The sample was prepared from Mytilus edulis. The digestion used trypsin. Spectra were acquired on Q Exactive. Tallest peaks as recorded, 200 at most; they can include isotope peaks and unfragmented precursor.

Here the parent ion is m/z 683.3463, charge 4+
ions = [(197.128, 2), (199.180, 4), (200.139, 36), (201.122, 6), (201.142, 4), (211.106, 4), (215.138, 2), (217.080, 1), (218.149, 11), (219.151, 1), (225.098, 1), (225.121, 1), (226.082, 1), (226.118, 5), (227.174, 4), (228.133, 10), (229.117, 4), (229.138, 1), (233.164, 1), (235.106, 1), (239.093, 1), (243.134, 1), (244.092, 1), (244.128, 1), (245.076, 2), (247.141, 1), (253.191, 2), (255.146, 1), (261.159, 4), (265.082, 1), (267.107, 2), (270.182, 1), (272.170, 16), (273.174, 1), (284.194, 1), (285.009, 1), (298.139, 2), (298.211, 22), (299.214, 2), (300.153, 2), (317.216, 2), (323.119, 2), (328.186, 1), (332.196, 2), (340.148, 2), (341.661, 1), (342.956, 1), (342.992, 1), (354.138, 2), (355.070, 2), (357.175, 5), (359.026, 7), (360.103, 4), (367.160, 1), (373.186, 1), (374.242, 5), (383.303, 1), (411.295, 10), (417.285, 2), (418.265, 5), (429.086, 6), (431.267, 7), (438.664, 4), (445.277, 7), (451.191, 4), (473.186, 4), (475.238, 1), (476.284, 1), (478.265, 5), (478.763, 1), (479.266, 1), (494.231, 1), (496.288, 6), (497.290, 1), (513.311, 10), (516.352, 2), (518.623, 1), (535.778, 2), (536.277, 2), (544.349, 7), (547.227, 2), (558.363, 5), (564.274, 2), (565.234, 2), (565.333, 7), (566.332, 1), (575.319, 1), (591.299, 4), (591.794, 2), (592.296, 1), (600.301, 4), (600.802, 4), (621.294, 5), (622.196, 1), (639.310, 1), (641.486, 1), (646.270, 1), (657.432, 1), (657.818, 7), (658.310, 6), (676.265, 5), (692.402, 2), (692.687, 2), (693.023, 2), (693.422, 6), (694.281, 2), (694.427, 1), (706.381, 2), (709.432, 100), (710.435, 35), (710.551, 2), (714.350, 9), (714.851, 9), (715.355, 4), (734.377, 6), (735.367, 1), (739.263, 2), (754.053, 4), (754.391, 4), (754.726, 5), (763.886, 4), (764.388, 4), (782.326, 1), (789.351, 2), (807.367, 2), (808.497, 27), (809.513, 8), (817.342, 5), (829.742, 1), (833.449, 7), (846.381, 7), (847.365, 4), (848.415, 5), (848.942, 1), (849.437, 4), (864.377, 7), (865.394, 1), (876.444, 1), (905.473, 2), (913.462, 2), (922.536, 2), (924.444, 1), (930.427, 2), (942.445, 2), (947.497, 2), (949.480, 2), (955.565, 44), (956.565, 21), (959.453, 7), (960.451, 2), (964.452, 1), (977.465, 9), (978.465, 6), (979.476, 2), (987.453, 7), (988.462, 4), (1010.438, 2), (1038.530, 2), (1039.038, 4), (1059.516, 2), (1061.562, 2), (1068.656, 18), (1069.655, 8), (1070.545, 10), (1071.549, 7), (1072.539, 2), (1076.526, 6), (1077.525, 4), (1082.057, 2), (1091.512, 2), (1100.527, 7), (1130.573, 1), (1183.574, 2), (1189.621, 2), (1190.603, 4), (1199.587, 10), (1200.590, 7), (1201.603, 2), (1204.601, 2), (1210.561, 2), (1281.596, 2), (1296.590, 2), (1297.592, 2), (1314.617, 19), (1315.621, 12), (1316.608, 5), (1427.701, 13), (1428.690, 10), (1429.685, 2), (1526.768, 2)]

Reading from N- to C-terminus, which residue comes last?
Lysine, i.e. K.

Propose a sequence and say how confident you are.
NLENPSHELGLVLDEDFDKFTVAK
Confidence: 99%
Alternative assignments: none in contention

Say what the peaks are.
y2 218.149
y3 317.216
y4 418.265
y5 565.333
y6 693.422
y8++ 478.265
y9 1070.545
y9++ 535.778
y10 1199.587
y10++ 600.301
y11 1314.617
y11++ 657.818
y12 1427.701
y12++ 714.350
y13 1526.768
y13++ 763.886
y15++ 848.942
y16++ 905.473
y18++ 1038.530
y18+++ 692.687
y19++ 1082.057
y20++ 1130.573
y20+++ 754.053
b2 228.133
b3 357.175
b10 1091.512
b11 1204.601
y2-NH3 201.122
y10-H2O++ 591.299
y11-H2O 1296.590
b2-NH3 211.106
b3-NH3 340.148
a2 200.139
internal GLV 270.182
internal LGL 284.194
internal ELG 300.153
internal VLD 328.186
internal SHE 354.138
internal DED 360.103
internal PSHE 451.191
internal LDED 473.186
internal KFTV 476.284
internal PSHEL 564.274
internal PSHELG 621.294
a2 isotope 201.142
y2 isotope 219.151
b2 isotope 229.138
y8++ isotope 478.763
y8++ 2nd isotope 479.266
y9++ isotope 536.277
y5 isotope 566.332
y10++ isotope 600.802
y18+++ isotope 693.023
y6 isotope 694.427
y12++ isotope 714.851
y12++ 2nd isotope 715.355
y20+++ isotope 754.391
y20+++ 2nd isotope 754.726
y13++ isotope 764.388
y18++ isotope 1039.038
y9 isotope 1071.549
y10 isotope 1200.590
y10 2nd isotope 1201.603
y11-H2O isotope 1297.592
y11 isotope 1315.621

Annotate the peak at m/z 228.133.
Assignment for m/z 228.133: b2, i.e. the first 2 residues (NL), charge 1+.

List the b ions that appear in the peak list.
b2, b3, b10 and b11.

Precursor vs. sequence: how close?
We calculate m/z 683.3460, so the error is +0.5 ppm.

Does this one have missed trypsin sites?
The peptide has 1, after K19.